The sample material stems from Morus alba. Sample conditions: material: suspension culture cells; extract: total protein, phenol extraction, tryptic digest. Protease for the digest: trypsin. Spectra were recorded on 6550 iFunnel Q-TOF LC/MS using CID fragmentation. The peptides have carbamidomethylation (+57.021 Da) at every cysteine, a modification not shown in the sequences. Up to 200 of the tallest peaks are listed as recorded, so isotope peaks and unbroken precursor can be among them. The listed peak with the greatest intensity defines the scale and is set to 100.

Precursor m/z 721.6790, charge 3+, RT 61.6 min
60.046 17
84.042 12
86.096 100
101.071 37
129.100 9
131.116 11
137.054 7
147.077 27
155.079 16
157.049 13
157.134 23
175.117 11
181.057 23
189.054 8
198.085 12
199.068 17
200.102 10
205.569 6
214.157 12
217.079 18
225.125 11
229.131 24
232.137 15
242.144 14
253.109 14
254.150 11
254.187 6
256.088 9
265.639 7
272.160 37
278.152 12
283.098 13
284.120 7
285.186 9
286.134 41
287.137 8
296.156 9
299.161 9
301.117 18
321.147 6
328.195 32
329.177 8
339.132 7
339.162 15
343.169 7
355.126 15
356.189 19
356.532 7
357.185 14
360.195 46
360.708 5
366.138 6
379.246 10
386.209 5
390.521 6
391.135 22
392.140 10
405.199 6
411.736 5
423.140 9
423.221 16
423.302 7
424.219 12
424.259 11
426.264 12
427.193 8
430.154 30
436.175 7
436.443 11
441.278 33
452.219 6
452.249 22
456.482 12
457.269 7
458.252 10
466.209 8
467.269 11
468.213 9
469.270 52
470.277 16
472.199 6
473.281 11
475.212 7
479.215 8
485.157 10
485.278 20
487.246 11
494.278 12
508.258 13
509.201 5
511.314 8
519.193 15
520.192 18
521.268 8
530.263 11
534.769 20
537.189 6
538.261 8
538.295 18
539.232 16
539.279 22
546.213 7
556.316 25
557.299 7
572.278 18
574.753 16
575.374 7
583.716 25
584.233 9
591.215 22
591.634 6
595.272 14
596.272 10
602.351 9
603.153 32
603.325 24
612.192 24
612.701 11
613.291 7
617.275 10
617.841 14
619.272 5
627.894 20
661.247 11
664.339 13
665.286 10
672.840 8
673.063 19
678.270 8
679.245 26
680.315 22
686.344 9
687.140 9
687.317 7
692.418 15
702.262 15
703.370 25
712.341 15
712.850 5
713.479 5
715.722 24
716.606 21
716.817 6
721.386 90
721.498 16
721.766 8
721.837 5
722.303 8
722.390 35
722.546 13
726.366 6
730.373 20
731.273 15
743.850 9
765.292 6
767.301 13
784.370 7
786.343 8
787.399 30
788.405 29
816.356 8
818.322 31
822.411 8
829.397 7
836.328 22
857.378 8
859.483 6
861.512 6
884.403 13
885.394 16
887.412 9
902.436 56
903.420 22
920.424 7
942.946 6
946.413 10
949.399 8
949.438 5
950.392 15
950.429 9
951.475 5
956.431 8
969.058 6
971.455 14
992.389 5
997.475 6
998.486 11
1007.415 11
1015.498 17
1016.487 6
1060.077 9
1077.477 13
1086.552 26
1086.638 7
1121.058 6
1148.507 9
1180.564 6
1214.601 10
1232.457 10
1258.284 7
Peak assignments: 175.117 is y(1); 232.137 is y(2); 360.195 is y(3); 473.281 is y(4); 730.373 is y(6); 787.399 is y(7); 902.436 is y(8); 1015.498 is y(9); 508.258 is y(9) 2+; 1086.552 is y(10); 1214.601 is y(11); 664.339 is y(12) 2+; 822.411 is y(16) 2+; 391.135 is b(4); 520.192 is b(5); 591.215 is b(6); 765.292 is b(8); 836.328 is b(9); 949.399 is b(10); 1077.477 is b(11); 1148.507 is b(12); 343.169 is y(3)-NH3; 357.185 is y(6)-NH3 2+; 884.403 is y(8)-H2O; 885.394 is y(8)-NH3; 998.486 is y(9)-NH3; 534.769 is y(10)-H2O 2+; 942.946 is y(18)-NH3 2+; 818.322 is b(9)-H2O; 147.077 is a(2); 254.150 is int. SAI-H2O; 272.160 is int. SAI; 426.264 is int. IQAL; 430.154 is int. DGQE; 84.042 is Imm-E-H2O; 86.096 is Imm-L/I; 101.071 is Imm-Q; 392.140 is b(4) isotope; 788.405 is y(7) isotope
Best match: SSSEEASSAIQALDGQELQGR - high, 99%
PTMs: none | Formula: C86H143N27O38 | Monoisotopic mass: 2162.0087 Da | Cleavages seen: 15 of 20 | Residues the ladder does not order: S1-E4, Q16-E17